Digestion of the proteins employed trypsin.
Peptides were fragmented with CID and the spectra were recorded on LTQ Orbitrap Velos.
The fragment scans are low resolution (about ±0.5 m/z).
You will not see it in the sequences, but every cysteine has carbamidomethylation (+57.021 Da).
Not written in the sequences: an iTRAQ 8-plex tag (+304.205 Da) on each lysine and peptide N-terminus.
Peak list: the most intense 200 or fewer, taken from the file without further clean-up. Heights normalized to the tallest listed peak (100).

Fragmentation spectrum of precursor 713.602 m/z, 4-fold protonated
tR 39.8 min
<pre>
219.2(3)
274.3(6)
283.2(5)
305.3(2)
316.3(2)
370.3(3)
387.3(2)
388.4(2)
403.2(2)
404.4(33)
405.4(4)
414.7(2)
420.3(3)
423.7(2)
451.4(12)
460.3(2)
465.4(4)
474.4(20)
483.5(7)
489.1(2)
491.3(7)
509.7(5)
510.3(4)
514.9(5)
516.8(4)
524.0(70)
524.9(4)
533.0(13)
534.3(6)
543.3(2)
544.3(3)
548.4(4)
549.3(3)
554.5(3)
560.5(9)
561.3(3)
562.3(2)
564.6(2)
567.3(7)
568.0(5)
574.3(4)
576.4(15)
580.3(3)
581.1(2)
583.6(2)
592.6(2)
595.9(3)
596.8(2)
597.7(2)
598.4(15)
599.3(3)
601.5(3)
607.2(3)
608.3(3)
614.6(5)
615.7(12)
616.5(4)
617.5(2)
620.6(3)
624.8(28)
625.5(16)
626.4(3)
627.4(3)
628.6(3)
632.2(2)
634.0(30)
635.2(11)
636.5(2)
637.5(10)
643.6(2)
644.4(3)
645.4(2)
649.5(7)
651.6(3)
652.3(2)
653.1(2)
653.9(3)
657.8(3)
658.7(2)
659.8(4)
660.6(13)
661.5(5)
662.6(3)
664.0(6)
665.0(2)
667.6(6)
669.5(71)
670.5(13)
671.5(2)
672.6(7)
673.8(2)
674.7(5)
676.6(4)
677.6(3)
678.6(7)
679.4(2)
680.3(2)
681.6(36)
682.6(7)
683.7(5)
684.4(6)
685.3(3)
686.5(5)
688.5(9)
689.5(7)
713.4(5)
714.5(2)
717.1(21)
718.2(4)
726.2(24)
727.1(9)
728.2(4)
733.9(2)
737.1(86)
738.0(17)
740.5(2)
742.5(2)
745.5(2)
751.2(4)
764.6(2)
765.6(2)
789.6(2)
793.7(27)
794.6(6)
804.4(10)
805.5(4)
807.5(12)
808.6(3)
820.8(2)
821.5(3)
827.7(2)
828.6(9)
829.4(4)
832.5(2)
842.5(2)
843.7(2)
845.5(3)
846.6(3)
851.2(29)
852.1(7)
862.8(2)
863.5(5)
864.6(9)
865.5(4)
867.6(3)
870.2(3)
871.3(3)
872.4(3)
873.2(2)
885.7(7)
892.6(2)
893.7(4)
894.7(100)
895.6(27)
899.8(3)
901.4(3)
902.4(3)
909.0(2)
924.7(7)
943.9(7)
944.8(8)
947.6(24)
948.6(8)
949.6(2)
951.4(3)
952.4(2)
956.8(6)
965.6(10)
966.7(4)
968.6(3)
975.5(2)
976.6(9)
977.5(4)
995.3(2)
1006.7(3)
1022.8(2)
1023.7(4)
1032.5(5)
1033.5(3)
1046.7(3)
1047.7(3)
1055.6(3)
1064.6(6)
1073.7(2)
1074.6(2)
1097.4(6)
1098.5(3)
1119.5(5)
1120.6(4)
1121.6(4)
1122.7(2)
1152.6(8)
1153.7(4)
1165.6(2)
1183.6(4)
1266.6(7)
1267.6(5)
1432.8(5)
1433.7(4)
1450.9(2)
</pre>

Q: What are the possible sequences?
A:
1. VSGSATGTVSDLAPGQSGM[Oxidation]DDM[Oxidation]K, 0.99

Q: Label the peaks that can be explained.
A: b1 at 404.4; b1 isotope at 405.4; y1 at 451.4; b2 at 491.3; b9++ at 533.0; b3 at 548.4; y7++ at 560.5; b10++ at 576.4; y2 at 598.4; y2 isotope at 599.3; b11-H2O++ or y8++ at 624.8; b11++ at 634.0; b12-H2O++ at 681.6; b5-H2O at 688.5; b13-H2O++ at 717.1; b13++ at 726.2; y11++ at 737.1; y12++ at 793.7; b6 at 807.5; b6 isotope at 808.6; y4 at 828.6; y4 isotope at 829.4; y13++ at 851.2; b7 at 864.6; b7 isotope at 865.5; y14++ at 894.7; b8-H2O at 947.6; b8-H2O isotope at 948.6; b8 at 965.6; b8 isotope at 966.7; y5 at 975.5; y6 at 1032.5; y6 isotope at 1033.5; y7 at 1119.5; y7 isotope at 1120.6

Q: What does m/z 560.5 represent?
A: At m/z 560.5 the ion is y7++, which denotes the last 7 residues (SGMDDMK), charge 2+.